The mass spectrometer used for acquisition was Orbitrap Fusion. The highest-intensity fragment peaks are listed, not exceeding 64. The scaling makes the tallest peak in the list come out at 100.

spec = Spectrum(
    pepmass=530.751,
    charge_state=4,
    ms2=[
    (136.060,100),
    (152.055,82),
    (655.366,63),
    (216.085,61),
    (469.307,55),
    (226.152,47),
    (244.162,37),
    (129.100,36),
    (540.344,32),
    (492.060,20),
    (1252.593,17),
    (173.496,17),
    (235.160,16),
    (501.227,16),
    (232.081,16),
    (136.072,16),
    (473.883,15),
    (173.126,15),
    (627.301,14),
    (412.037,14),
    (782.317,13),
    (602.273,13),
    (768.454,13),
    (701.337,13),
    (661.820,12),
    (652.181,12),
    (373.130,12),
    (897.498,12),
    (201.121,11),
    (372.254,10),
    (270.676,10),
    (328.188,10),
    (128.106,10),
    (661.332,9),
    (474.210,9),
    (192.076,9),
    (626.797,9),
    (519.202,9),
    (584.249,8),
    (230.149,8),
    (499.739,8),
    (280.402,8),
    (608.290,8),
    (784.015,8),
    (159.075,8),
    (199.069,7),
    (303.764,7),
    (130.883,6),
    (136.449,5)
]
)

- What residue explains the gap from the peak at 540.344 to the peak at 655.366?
  It works out to 115.022, which fits aspartate (D) (residue mass 115.027).

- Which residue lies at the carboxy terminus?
  It is lysine (K).

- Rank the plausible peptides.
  {"VTKNEEPS(+79.97)EEEIDAPKPK": "high"}

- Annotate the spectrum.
  y1-H2O: 129.100
a2: 173.126
b2: 201.121
y2-H2O: 226.152
y4^2: 235.160
y2: 244.162
y5^2: 270.676
y6^2: 328.188
y3: 372.254
int. NEE: 373.130
y4: 469.307
y12^3: 473.883
y12^3 13C: 474.210
int. KNEE: 501.227
y5: 540.344
int. PS(+79.97)EEE: 652.181
y6: 655.366
y12-H3PO4^2: 661.332
b6: 701.337
y7: 768.454
y8: 897.498

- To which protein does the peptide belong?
  Nucleolar RNA helicase 2 (DDX21, Q9NR30), residues 114 to 131.

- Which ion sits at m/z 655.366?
  m/z: 655.366 | Ion: y6 | Description: the last 6 residues (DAPKPK), charge 1+

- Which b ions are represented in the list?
  b2 and b6.

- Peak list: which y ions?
  y2, y3, y4, y5, y6, y7, y8 and y12.